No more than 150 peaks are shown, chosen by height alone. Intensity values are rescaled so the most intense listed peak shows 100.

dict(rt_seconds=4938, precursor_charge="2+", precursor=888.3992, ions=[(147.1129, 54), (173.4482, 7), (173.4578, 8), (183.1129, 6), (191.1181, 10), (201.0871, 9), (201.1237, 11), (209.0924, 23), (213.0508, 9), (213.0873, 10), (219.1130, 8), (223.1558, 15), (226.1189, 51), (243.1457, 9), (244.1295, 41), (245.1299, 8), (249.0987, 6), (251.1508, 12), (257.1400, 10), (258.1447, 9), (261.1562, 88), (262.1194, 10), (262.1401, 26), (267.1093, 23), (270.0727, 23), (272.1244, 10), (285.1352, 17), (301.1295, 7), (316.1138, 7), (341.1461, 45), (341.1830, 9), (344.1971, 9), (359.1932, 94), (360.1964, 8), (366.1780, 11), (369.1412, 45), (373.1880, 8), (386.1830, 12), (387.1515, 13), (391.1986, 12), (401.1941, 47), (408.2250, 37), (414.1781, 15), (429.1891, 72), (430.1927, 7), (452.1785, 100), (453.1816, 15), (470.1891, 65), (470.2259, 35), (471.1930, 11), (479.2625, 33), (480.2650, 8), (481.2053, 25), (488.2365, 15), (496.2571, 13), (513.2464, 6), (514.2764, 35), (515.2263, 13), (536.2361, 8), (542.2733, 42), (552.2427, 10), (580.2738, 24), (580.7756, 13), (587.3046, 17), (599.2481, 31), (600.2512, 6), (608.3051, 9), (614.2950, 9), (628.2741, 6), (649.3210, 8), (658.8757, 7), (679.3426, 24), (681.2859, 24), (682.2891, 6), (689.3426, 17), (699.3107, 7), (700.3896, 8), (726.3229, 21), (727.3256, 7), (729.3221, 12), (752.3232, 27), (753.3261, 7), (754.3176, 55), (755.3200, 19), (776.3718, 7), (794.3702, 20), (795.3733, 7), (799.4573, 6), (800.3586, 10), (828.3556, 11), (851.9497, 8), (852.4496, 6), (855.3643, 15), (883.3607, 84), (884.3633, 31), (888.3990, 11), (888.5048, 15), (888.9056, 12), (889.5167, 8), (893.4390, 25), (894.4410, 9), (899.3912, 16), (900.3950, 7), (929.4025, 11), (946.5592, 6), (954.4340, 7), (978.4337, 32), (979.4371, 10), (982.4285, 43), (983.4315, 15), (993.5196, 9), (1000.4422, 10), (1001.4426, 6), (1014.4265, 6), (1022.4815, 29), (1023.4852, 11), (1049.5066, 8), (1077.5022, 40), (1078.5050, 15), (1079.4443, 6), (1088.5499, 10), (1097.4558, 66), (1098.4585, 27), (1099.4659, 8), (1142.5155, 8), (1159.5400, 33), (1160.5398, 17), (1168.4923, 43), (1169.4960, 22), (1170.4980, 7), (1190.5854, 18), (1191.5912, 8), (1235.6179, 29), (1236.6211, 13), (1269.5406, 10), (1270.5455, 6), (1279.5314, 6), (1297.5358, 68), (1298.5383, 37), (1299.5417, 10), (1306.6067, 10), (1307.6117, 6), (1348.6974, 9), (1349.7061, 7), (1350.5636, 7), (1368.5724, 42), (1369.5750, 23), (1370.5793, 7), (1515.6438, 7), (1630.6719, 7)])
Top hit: DN[Ammonia-loss]GVTFHEVDAEAFNK
Posterior probability: 0.70
Observed mass: 1774.784 Da
Labelled peaks: 147.1129 -> y1, 261.1562 -> y2, 408.2250 -> y3, 479.2625 -> y4, 608.3051 -> y5, 679.3426 -> y6, 794.3702 -> y7, 893.4390 -> y8, 1022.4815 -> y9, 1159.5400 -> y10, 580.2738 -> y10(2+), 1306.6067 -> y11, 213.0508 -> b2, 270.0727 -> b3, 369.1412 -> b4, 470.1891 -> b5, 754.3176 -> b7, 883.3607 -> b8, 982.4285 -> b9, 1097.4558 -> b10, 1168.4923 -> b11, 1297.5358 -> b12, 1368.5724 -> b13, 1515.6438 -> b14, 243.1457 -> y2-18, 244.1295 -> y2-17, 391.1986 -> y3-17, 1142.5155 -> y10-17, 452.1785 -> b5-18, 599.2481 -> b6-18, 1079.4443 -> b10-18, 1279.5314 -> b12-18, 1350.5636 -> b13-18, 341.1461 -> a4, 726.3229 -> a7, 855.3643 -> a8, 954.4340 -> a9, 1269.5406 -> a12, 888.3990 -> prec(2+), 183.1129 -> internal-VT-18, 191.1181 -> internal-AF-28, 201.0871 -> internal-AE, 201.1237 -> internal-VT, 219.1130 -> internal-AF, 249.0987 -> internal-HE-18, 257.1400 -> internal-FH-28, 258.1447 -> internal-GVT, 262.1194 -> internal-FN, 267.1093 -> internal-HE, 272.1244 -> internal-AEA, 285.1352 -> internal-FH, 316.1138 -> internal-DAE, 366.1780 -> internal-HEV, 386.1830 -> internal-TFH, 387.1515 -> internal-DAEA, 414.1781 -> internal-FHE, 481.2053 -> internal-HEVD, 513.2464 -> internal-FHEV, 515.2263 -> internal-TFHE, 245.1299 -> y2-17 M+1, 453.1816 -> b5-18 M+1, 471.1930 -> b5 M+1, 480.2650 -> y4 M+1, 580.7756 -> y10(2+) M+1, 600.2512 -> b6-18 M+1, 727.3256 -> a7 M+1, 755.3200 -> b7 M+1, 795.3733 -> y7 M+1, 884.3633 -> b8 M+1, 888.9056 -> prec(2+) M+1, 894.4410 -> y8 M+1, 983.4315 -> b9 M+1, 1023.4852 -> y9 M+1, 1098.4585 -> b10 M+1, 1099.4659 -> b10 M+2, 1160.5398 -> y10 M+1, 1169.4960 -> b11 M+1, 1170.4980 -> b11 M+2, 1270.5455 -> a12 M+1, 1298.5383 -> b12 M+1, 1299.5417 -> b12 M+2, 1307.6117 -> y11 M+1, 1369.5750 -> b13 M+1, 1370.5793 -> b13 M+2

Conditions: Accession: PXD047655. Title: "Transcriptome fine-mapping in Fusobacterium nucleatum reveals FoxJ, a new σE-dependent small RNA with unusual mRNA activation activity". The sample originates from Fusobacterium nucleatum subsp. nucleatum ATCC 23726. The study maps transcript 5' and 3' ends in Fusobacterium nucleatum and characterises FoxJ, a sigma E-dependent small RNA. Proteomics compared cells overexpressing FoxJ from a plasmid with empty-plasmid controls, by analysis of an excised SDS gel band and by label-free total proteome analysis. Recorded for this sample: strain: ATCC 23726; material: cells; genome: NZ_CP028109.1. The protein sample was treated with trypsin for digestion. Instrument: Orbitrap Fusion; fragmentation: HCD.